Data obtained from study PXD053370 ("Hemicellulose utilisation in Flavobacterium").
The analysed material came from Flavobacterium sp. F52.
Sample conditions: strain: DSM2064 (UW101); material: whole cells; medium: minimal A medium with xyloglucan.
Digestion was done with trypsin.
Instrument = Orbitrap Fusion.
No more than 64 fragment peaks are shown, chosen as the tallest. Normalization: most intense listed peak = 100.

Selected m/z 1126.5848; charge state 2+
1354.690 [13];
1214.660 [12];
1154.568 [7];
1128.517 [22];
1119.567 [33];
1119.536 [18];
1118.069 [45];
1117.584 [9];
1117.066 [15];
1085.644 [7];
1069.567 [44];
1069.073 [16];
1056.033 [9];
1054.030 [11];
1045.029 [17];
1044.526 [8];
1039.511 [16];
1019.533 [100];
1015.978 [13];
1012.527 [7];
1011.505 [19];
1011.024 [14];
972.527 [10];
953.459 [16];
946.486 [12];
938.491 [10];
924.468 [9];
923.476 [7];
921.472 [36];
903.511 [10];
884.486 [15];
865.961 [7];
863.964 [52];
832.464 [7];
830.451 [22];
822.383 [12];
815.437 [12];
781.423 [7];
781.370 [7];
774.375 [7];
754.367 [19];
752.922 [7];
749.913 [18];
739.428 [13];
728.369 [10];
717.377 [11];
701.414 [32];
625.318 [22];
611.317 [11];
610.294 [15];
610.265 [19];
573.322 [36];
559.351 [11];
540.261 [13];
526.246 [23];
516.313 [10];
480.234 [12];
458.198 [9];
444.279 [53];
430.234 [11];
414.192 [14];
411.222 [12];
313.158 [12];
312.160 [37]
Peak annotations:
444.279  y4
573.322  y5 +E
701.414  y6 +K
830.451  y7 +E
972.527  y9 +AA
1214.660  y11 +EI
749.913  y14^2 +NLG
863.964  y16^2 +VE
921.472  y17^2 +D
1019.533  y19^2 +PV
1069.073  y20^2 +V
312.160  b3 +DVP
411.222  b4 +V
526.246  b5 +D
625.318  b6 +V
754.367  b7 +E
953.459  b18^2
884.486  y8-NH3
1011.024  y19-NH3^2
1044.526  b20-H2O^2
1045.029  b20-NH3^2
1117.584  p-H2O^2
1118.069  p-NH3^2
540.261  PVDVE internal
Putative peptide: DVPVDVENLGEIAAEKEPTVK, 99%
Modifications: none
Elemental formula: C98H162N24O36
Share of listed intensity explained: 56%
Bond coverage: 14 of 20
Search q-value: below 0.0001
Neutral mass: 2251.155 Da